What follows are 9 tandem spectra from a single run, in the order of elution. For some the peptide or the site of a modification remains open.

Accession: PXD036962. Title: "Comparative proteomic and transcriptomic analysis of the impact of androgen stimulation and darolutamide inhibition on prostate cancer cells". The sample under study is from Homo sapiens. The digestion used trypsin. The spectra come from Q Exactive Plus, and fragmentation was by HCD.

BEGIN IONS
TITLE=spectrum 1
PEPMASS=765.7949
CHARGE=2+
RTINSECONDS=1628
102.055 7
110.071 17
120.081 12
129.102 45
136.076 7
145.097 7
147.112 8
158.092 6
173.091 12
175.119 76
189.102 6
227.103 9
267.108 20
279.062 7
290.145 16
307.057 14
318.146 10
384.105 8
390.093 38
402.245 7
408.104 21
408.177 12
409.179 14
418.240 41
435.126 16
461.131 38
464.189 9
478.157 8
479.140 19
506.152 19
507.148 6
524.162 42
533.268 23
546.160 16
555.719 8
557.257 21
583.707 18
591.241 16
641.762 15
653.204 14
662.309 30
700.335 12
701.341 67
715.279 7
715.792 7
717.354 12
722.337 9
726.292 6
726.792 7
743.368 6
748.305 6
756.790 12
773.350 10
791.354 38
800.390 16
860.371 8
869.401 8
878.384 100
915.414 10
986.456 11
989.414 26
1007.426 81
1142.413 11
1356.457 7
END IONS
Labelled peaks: no assignments
Proposed peptide: no reliable match

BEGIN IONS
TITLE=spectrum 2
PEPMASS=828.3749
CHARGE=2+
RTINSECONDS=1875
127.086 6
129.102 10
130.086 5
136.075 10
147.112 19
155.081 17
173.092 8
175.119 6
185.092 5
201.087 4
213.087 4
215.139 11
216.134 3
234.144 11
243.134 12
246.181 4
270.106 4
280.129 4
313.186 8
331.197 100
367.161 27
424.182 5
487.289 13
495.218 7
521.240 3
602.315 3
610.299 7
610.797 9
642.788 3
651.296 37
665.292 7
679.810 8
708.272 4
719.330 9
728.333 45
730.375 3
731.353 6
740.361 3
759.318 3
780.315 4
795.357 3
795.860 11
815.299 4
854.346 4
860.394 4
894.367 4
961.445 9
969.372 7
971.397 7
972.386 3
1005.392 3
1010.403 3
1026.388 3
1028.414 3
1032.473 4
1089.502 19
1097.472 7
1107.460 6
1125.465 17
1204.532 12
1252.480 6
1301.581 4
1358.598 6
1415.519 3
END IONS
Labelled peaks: no assignments
Proposed peptide: no confident match

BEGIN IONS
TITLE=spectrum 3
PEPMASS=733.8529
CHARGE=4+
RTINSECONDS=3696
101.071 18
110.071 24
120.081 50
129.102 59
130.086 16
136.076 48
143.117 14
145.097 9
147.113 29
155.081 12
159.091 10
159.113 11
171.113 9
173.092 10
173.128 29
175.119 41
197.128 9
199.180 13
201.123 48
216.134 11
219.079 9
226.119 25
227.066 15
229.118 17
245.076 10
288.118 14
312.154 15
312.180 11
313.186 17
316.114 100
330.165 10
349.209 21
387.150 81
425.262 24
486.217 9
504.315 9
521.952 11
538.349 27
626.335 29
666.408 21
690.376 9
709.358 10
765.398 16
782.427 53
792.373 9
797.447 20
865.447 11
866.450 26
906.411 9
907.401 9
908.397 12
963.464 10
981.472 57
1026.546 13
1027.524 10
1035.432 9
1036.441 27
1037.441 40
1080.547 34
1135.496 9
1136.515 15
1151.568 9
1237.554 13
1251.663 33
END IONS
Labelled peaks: no assignments
Proposed peptide: no peptide assigned

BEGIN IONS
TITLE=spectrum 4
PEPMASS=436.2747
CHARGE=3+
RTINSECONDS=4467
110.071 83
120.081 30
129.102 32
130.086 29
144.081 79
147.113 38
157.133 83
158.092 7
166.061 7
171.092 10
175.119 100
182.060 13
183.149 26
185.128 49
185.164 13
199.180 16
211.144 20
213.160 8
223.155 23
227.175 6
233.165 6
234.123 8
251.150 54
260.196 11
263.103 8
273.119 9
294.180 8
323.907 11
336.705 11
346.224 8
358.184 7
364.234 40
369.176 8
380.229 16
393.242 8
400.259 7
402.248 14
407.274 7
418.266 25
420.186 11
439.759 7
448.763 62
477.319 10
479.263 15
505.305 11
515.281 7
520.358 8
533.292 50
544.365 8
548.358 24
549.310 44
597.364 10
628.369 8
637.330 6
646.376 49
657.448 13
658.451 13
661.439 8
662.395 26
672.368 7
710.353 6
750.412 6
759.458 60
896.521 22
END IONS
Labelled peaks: no assignments
Proposed peptide: not identified

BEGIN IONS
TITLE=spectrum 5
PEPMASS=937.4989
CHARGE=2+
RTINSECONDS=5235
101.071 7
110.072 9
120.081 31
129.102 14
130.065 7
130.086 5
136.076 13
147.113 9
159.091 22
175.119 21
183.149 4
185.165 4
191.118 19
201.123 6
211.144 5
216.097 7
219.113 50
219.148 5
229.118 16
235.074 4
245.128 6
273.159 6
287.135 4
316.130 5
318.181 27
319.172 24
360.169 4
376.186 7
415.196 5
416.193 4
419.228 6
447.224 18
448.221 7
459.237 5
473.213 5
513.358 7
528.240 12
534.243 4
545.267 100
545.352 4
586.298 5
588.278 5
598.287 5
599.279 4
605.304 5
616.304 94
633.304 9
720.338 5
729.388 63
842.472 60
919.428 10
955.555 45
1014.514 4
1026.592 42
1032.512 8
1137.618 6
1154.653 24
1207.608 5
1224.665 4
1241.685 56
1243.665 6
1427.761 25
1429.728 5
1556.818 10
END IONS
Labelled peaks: no assignments
Proposed peptide: no peptide assigned

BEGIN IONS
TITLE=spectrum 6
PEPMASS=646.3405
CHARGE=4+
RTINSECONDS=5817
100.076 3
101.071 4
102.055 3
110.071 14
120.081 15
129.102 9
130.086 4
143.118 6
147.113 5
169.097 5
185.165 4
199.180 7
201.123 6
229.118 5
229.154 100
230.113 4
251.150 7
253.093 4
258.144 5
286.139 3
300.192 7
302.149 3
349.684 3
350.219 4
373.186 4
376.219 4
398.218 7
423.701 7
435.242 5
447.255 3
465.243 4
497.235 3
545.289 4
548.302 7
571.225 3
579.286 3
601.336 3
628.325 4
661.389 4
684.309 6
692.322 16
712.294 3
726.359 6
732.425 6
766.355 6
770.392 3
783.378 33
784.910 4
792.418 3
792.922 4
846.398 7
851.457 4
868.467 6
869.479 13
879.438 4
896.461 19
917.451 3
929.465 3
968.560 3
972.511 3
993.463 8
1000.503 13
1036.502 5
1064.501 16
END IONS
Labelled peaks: no assignments
Proposed peptide: no reliable match

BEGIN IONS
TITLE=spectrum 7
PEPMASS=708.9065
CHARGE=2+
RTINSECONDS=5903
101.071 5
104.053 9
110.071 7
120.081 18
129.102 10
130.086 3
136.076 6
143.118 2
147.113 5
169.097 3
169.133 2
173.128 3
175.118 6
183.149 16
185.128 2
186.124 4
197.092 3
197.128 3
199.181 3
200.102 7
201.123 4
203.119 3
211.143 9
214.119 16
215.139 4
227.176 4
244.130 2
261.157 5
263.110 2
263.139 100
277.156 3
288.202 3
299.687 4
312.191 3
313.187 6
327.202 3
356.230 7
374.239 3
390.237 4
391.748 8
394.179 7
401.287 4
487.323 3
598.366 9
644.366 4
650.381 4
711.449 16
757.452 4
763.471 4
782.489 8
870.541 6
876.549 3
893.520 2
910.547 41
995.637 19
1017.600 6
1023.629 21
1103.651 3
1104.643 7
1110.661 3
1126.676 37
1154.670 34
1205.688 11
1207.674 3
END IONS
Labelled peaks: no assignments
Proposed peptide: no peptide assigned
Some peaks fit a peptide that may have been co-isolated: VNVNLLIYLLNK (2+, m/z 708.44): y1 147.11, b2 214.12, y2 261.16, b3 313.19, y3 374.24, y4 487.32, y6 763.47, y7 876.55

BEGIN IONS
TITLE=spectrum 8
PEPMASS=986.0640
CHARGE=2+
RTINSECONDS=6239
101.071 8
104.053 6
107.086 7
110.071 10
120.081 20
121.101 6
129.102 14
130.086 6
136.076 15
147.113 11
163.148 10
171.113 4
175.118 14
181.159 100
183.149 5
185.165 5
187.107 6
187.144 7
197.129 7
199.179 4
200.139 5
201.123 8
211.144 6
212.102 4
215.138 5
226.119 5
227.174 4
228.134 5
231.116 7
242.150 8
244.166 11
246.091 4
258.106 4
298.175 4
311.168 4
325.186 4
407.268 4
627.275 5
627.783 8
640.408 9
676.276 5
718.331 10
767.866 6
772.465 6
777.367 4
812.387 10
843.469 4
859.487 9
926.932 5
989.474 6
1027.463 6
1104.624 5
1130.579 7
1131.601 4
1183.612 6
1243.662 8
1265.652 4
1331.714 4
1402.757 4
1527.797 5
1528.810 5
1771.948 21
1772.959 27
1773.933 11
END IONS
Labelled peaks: no assignments
Proposed peptide: none found

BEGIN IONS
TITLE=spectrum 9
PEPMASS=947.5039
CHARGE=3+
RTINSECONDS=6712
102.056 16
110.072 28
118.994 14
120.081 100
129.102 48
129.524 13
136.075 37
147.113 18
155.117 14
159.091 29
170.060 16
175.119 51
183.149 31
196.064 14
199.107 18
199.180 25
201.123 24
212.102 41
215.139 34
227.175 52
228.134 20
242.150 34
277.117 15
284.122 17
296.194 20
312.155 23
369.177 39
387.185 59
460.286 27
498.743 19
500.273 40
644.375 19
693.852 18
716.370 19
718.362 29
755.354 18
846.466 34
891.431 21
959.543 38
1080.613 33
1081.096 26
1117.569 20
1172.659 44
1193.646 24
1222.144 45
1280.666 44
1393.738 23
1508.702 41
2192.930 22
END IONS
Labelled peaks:
E immonium: 102.06
F immonium: 120.08
W immonium: 159.09
y1: 175.12
PDA internal: 284.12
KEE-H2O internal: 369.18
KEE internal: 387.19
y4: 460.29
IKEE internal: 500.27
y6: 718.36
y7: 846.47
b8: 891.43
y8: 959.54
y19²⁺: 1080.61
b20-H2O²⁺: 1117.57
y10: 1172.66
y22²⁺: 1222.14
Proposed peptide: WPNPDAPISSTFELINVIKEEALTR (highly likely)
Mods: none; Formula: C129H202N32O40; Explained intensity: 44%; Backbone bonds with an ion: 9 of 24